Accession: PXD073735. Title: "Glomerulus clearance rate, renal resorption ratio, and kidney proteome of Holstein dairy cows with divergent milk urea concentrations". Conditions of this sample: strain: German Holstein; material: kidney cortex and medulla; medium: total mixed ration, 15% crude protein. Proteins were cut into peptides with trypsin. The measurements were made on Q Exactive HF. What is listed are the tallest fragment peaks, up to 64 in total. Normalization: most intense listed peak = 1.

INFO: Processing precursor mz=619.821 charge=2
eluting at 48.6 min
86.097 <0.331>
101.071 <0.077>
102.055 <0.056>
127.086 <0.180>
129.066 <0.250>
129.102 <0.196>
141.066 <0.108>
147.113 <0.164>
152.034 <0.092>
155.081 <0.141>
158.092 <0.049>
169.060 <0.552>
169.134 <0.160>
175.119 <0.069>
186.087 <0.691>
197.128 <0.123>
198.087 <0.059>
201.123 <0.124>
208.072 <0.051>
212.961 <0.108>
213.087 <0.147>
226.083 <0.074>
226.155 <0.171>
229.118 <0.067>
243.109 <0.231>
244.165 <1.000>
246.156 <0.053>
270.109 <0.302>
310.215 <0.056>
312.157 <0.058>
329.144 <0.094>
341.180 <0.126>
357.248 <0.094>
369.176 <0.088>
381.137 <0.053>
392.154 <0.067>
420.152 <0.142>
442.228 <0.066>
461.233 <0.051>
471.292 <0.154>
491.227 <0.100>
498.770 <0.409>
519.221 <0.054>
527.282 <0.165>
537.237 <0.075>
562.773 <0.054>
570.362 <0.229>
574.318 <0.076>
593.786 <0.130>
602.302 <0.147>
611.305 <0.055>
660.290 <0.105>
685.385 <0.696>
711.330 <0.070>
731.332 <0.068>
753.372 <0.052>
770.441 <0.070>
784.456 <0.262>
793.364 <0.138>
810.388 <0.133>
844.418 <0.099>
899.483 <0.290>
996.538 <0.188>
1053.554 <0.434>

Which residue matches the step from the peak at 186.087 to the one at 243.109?
Gap: 57.022 | Match: glycine (G) | Residue mass: 57.021

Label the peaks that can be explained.
147.113 is y(1) +K; 244.165 is y(2) +P; 357.248 is y(3) +L; 471.292 is y(4) +N; 570.362 is y(5) +V; 685.385 is y(6) +D; 784.456 is y(7) +V; 899.483 is y(8) +D; 996.538 is y(9) +P; 498.770 is y(9)++; 1053.554 is y(10) +G; 527.282 is y(10)++; 186.087 is b(2) +GQ; 243.109 is b(3) +G; 129.102 is y(1)-H2O; 226.155 is y(2)-H2O; 169.060 is b(2)-NH3; 226.083 is b(3)-NH3; 158.092 is a(2); 611.305 is p-NH3++; 127.086 is int GP-CO; 155.081 is int GP; 213.087 is int PD; 270.109 is int GPD; 312.157 is int PDV; 329.144 is int DVN; 369.176 is int GPDV; 442.228 is int DVNL; 86.097 is imm(L/I); 101.071 is imm(Q)

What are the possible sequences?
GQGPDVDVNLPK [0.99]

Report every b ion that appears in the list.
b2 and b3.

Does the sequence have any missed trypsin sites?
It has none.

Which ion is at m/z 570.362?
The peak at m/z 570.362 is the ion y(5), which here means the last 5 residues (VNLPK), charge 1+.

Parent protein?
AHNAK nucleoprotein (AHNAK, A0A3Q1NE82), residues 1143 to 1154.